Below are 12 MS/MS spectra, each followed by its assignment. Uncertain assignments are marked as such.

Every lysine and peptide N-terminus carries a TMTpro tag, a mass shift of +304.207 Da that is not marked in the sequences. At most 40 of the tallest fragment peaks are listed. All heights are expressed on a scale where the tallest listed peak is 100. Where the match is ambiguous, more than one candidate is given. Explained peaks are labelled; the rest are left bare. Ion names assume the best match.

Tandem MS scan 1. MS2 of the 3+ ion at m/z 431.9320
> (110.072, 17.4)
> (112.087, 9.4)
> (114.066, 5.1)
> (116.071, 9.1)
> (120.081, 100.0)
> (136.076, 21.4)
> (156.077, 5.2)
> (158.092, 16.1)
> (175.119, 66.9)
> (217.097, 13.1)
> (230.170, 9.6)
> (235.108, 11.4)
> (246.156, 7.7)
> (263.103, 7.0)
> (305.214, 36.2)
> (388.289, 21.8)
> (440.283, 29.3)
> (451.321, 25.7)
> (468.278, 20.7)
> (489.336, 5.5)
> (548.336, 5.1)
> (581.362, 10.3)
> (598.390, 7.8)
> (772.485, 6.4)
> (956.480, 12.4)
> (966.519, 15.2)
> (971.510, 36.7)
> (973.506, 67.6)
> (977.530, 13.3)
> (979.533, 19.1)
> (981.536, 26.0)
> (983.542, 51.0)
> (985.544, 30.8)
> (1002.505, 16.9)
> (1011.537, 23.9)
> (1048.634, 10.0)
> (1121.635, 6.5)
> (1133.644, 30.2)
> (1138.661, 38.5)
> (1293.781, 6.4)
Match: unknown

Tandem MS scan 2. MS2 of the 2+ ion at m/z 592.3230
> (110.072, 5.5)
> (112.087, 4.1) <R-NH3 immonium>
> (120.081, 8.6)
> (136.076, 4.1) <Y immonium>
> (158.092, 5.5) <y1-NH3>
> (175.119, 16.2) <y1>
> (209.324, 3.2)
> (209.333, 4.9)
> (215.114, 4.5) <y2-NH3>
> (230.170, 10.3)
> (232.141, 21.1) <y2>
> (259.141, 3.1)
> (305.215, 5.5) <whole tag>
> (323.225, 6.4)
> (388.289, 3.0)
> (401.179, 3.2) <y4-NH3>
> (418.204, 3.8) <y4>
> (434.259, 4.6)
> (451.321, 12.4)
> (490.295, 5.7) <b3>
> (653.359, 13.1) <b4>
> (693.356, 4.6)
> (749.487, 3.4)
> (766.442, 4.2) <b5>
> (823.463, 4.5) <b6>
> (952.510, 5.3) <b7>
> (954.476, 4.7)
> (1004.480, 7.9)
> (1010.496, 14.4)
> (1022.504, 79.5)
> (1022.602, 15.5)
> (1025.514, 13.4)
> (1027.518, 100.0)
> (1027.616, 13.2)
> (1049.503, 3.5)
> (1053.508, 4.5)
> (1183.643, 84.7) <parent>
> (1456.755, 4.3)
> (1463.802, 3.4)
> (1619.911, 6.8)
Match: GGAYIGEGR (95%)
Formula: C45[13C]7H83N13[15N]2O16; Theoretical neutral mass: 1182.6318 Da; Intensity explained: 35%; Species: Homo sapiens; Residues the ladder does not order: G1-A3

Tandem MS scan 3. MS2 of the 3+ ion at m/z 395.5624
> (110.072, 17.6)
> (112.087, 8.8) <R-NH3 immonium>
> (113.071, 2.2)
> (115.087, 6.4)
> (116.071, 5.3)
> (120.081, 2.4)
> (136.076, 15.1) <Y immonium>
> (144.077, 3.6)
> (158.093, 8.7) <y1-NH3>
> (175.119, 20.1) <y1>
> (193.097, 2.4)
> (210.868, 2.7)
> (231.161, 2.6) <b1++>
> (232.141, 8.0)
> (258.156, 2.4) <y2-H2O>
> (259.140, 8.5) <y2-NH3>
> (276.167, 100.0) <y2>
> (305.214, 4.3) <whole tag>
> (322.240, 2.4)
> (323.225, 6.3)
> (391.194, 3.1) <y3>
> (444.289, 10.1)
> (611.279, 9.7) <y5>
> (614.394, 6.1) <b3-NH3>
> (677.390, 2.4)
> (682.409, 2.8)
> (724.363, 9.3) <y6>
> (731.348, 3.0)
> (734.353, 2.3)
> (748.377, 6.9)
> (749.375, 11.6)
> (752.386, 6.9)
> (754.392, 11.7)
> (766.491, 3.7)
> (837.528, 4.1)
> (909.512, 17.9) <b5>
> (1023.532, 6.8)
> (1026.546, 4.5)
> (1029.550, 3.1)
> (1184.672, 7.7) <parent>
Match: RLGYDTR (90%)
Formula: C45[13C]7H86N14[15N]2O15; Theoretical neutral mass: 1183.6634 Da; Intensity explained: 62%; Species: Homo sapiens; Residues the ladder does not order: G3-Y4

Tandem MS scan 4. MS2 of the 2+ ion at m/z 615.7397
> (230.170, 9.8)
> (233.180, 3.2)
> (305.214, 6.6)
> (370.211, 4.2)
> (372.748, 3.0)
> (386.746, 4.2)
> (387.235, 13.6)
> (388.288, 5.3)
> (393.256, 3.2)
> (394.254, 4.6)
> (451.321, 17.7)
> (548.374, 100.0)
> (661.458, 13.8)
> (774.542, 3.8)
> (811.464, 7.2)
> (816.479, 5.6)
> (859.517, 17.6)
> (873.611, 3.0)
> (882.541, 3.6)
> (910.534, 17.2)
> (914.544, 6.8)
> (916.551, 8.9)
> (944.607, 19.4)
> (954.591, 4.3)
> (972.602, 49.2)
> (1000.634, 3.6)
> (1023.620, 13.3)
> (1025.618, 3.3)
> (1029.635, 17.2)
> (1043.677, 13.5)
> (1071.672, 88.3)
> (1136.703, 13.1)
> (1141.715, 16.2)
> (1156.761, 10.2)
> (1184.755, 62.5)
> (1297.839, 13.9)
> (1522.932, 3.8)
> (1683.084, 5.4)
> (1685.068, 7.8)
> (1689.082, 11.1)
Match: not identified

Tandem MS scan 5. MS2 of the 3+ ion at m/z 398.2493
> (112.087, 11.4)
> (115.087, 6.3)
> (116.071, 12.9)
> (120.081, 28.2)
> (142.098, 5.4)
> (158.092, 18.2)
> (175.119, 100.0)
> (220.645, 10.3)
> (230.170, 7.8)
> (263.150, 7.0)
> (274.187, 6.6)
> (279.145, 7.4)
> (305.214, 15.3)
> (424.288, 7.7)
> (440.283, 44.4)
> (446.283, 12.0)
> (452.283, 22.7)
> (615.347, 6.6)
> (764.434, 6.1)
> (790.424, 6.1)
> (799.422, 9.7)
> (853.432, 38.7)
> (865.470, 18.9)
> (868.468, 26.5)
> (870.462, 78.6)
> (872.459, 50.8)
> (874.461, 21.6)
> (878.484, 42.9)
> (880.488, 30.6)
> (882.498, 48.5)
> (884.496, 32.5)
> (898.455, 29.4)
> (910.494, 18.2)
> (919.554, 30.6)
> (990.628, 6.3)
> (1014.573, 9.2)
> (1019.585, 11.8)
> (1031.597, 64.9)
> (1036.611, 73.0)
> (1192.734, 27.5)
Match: unassigned

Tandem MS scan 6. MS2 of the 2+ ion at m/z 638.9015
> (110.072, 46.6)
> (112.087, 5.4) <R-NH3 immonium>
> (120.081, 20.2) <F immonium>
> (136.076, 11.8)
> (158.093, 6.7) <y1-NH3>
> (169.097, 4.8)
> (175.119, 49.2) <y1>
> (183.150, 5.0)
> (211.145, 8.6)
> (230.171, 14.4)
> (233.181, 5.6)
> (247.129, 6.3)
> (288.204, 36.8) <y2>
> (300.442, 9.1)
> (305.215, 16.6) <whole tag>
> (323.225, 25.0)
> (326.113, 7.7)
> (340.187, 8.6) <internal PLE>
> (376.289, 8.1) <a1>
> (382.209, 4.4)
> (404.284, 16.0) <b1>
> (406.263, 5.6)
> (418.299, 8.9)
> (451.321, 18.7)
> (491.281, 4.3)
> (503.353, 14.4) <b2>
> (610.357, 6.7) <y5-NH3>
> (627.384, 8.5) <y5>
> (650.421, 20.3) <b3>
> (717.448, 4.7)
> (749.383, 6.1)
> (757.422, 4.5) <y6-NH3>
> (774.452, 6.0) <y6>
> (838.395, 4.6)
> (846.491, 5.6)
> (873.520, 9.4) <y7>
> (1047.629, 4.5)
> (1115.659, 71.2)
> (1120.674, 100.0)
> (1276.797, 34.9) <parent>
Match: VVFPLELR (80%)

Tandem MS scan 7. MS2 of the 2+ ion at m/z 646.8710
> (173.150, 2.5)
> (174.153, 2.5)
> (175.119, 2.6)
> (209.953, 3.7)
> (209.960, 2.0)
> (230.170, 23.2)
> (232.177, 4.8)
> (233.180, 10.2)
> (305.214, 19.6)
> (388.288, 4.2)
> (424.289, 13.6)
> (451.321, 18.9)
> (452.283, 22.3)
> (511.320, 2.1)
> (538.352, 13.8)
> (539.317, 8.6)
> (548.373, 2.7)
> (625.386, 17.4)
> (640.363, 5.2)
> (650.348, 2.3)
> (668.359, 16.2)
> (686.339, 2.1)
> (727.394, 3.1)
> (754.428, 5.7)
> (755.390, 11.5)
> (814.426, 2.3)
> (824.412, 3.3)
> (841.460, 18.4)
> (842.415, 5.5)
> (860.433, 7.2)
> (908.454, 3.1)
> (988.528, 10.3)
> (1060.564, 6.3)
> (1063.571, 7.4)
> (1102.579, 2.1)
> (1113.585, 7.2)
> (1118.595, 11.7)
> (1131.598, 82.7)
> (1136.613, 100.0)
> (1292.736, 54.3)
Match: none found

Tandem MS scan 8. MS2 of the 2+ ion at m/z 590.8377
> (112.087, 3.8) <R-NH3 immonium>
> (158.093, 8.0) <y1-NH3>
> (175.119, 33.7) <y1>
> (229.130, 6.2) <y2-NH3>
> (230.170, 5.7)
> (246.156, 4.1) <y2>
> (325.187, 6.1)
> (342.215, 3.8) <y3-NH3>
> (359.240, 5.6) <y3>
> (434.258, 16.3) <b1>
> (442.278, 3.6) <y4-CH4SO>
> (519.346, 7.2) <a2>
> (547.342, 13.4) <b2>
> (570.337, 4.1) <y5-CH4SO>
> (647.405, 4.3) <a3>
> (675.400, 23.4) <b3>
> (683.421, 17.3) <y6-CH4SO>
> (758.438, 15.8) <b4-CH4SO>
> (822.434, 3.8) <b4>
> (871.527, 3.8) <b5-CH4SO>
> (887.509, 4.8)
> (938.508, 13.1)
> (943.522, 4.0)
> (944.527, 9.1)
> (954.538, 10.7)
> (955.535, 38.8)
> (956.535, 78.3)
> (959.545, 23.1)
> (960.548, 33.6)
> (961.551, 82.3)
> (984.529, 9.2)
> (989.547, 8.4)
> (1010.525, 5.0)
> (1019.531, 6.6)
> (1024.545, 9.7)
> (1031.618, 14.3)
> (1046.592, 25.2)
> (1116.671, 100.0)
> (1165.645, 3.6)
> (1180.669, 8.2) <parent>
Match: EIQM[Oxidation]LAR (90%)
Formula: C44[13C]7H90N12[15N]2O15S; Theoretical neutral mass: 1179.6606 Da; Intensity explained: 27%; Residues the ladder does not order: none

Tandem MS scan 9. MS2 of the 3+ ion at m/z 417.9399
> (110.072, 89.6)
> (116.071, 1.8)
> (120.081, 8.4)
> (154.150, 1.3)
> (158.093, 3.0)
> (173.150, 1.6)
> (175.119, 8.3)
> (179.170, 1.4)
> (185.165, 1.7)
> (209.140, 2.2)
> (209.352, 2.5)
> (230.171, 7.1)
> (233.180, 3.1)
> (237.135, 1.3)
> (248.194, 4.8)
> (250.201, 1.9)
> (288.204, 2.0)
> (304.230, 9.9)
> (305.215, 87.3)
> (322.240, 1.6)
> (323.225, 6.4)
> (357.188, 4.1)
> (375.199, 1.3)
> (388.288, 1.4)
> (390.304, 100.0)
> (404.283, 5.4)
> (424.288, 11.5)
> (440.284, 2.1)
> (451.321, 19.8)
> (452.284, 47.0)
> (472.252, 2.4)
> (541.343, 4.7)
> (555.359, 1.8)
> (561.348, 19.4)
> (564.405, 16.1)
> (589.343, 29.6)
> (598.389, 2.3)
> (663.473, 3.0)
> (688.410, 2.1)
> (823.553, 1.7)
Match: unknown

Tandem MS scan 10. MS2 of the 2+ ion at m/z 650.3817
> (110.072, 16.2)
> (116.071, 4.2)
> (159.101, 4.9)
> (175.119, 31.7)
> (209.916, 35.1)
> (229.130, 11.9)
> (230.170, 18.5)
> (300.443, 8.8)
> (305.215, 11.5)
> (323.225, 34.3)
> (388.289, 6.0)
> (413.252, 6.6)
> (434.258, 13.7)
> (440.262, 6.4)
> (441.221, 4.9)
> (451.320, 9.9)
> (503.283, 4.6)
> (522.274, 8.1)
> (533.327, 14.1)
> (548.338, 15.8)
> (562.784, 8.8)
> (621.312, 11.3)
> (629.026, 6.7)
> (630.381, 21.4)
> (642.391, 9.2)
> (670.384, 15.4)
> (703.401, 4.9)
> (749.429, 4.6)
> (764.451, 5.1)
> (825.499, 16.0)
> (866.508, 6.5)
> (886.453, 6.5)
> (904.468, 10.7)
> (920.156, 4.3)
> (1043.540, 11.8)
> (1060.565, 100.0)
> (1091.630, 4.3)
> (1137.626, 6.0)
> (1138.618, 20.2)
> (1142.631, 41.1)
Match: unknown

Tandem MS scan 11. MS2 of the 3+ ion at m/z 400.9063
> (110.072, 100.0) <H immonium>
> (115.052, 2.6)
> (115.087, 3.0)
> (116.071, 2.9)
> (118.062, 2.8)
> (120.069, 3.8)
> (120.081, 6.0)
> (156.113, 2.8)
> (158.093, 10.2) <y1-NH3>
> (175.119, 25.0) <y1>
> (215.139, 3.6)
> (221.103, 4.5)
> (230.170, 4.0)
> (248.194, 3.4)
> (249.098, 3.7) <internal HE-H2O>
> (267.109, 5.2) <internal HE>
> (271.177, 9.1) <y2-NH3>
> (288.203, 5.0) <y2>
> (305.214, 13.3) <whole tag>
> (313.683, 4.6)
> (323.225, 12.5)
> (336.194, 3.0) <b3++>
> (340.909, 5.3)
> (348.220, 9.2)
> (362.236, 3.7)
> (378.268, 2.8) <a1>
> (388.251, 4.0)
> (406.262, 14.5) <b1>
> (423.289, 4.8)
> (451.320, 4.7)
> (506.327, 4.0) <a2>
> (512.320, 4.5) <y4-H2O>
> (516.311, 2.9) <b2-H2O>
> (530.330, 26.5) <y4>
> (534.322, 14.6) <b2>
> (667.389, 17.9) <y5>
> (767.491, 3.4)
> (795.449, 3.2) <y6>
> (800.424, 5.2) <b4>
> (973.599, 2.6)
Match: TQHEILR (95%)
Formula: C46[13C]7H90N14[15N]2O15; Theoretical neutral mass: 1199.6947 Da; Intensity explained: 74%; Species: Homo sapiens; Residues the ladder does not order: none

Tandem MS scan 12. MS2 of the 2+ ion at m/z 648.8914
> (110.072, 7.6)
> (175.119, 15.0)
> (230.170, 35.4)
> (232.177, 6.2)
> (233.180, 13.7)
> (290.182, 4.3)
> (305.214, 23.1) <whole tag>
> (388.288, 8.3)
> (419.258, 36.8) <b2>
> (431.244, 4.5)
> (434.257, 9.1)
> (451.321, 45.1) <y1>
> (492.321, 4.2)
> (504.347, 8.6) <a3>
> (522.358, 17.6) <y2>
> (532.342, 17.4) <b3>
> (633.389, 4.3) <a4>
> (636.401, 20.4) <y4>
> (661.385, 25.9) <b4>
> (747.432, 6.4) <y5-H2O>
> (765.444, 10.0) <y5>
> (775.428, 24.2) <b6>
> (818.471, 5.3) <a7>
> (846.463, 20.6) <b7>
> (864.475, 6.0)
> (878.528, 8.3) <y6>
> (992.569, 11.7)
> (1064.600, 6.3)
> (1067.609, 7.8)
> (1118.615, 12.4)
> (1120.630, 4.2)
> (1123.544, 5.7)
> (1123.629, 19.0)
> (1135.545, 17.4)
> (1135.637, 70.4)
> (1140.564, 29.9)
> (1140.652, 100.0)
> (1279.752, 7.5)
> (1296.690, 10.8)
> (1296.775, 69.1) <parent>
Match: GGIEGGAK (80%)

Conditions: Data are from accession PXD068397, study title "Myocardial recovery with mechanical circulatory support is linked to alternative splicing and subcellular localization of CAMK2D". Species sampled: Homo sapiens. Digestion was done with trypsin. Run on Q Exactive HF-X. Fragments with a clear isotope pattern were recalculated as singly charged ions.